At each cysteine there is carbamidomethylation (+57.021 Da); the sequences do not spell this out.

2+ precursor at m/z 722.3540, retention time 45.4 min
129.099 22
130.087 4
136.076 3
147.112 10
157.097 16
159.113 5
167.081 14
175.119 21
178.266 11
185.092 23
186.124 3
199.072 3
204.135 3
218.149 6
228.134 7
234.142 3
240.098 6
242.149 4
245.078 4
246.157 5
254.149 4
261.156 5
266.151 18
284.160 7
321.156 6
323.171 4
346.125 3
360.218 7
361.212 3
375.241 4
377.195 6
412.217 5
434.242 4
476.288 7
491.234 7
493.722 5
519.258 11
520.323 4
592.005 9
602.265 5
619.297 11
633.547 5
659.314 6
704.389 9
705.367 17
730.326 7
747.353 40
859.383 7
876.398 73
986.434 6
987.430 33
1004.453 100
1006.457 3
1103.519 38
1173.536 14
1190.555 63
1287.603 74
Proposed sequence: GVPSVQEQQNMAR [0.99]
Chemical formula: C58H98N20O21S; Theoretical neutral mass: 1442.6936 Da; Precursor mass error: -0.1 ppm; Residues the ladder does not order: G1-V2
Fragment assignments: b2 at 157.097 | PS-H2O internal at 167.081 | y1 at 175.119 | PS internal at 185.092 | VQ internal at 228.134 | y2 at 246.157 | b3 at 254.149 | VPS-H2O internal at 266.151 | VPS internal at 284.160 | b4-H2O at 323.171 | y3 at 377.195 | PSVQ internal at 412.217 | y4 at 491.234 | y8-H2O++ at 493.722 | y5-NH3 at 602.265 | y5 at 619.297 | y6-NH3 at 730.326 | y6 at 747.353 | y7 at 876.398 | y8-H2O at 986.434 | y8-NH3 at 987.430 | y8 at 1004.453 | y9 at 1103.519 | y10-NH3 at 1173.536 | y10 at 1190.555 | y11 at 1287.603

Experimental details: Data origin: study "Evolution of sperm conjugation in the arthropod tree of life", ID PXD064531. Recorded for this sample: organism: Cuerna striata; material: spermatostyles (pooled from several males); extract: SDS-PAGE gel slice, in-gel tryptic digest; fraction: gel slice 2. Enzyme used for proteolysis: trypsin. The mass spectrometer was Orbitrap Fusion Lumos.